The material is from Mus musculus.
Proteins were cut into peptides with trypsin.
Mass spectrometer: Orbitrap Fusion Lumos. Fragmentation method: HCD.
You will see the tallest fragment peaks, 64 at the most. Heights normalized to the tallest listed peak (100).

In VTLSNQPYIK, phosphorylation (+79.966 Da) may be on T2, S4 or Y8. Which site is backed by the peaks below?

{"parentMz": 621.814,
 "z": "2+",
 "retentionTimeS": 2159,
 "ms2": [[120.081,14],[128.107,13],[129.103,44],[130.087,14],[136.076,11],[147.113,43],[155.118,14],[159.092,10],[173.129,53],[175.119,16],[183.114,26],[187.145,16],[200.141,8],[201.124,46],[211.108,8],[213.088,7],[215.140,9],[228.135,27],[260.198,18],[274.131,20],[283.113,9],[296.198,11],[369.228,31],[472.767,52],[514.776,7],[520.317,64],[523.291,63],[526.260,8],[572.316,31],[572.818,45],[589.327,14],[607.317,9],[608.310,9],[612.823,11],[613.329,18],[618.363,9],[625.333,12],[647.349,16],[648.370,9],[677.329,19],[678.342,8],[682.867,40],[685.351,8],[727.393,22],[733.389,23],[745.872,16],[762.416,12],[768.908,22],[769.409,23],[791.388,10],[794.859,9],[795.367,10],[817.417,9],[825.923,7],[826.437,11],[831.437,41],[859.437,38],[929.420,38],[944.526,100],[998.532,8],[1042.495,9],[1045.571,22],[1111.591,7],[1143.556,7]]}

S4 bears the modification, and the peptide is VTLS[Phospho]NQPYIK. When tested against b2 at 201.124, y7 at 929.420 and y8 at 1042.495, the placement at S4 holds and the placement at T2 does not. Take y4 at 520.317, y5 at 648.370 and y6 at 762.416: this evidence fits S4 and not Y8.

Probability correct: 0.99
Ion assignments: {"y1-18": 129.103, "y1-17": 130.087, "immonium Y": 136.076, "y1": 147.113, "a2": 173.129, "b2-18": 183.114, "internal-TL-28": 187.145, "b2": 201.124, "internal-TL": 215.140, "y2": 260.198, "b3-18": 296.198, "y8-98^2": 472.767, "y4": 520.317, "y9-98^2": 523.291, "precursor-98^2": 572.818, "b6-98": 625.333, "y5": 648.370, "y6": 762.416, "y7-98": 831.437, "y7": 929.420, "y8-98": 944.526, "b9-98": 998.532, "y8": 1042.495, "y9-98": 1045.571, "y9": 1143.556}